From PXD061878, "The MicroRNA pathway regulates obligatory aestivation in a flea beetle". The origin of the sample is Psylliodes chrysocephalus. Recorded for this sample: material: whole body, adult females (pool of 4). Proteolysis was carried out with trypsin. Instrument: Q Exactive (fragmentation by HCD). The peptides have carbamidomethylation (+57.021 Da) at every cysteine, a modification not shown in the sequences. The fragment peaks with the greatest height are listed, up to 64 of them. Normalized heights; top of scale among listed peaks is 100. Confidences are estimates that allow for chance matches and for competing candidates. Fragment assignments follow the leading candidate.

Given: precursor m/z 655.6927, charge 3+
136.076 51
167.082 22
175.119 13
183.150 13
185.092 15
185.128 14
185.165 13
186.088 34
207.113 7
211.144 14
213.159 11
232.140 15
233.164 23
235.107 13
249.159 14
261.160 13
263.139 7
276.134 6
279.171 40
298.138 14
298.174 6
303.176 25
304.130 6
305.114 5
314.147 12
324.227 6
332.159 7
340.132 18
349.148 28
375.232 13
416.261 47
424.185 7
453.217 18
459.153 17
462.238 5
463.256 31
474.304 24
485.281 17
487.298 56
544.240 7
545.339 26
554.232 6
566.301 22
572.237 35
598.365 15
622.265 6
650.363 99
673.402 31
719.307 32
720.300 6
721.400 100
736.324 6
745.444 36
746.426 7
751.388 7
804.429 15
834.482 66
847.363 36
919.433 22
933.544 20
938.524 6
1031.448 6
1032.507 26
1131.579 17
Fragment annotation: 175.12 is y1 | 232.14 is y2 | 303.18 is y3 | 416.26 is y4 | 487.30 is y5 | 650.36 is y6 | 721.40 is y7 | 834.48 is y8 | 933.54 is y9 | 186.09 is b2 | 349.15 is b3 | 462.24 is b4 | 622.27 is b5 | 919.43 is b8 | 1032.51 is b9 | 1131.58 is b10 | 167.08 is int. SP-18 | 183.15 is int. PL-28 | 185.09 is int. SP | 185.13 is int. IA | 185.17 is int. LV-28 | 207.11 is int. AY-28 | 211.14 is int. PL | 213.16 is int. LV | 235.11 is int. AY | 298.17 is int. SPL | 324.23 is int. PLL | 136.08 is imm. Y
Matches:
#1 ANYLCSPLLVIAYAIAGR: 99%
Intensity explained: 56%; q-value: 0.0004; Protein match: Cytoplasmic aconitate hydratase (PSYICH_LOCUS13773, A0A9P0DBD9); Taxon: Psylliodes chrysocephalus; Neutral mass: 1964.056 Da; Order taken from the database: A1-N2, S6-L8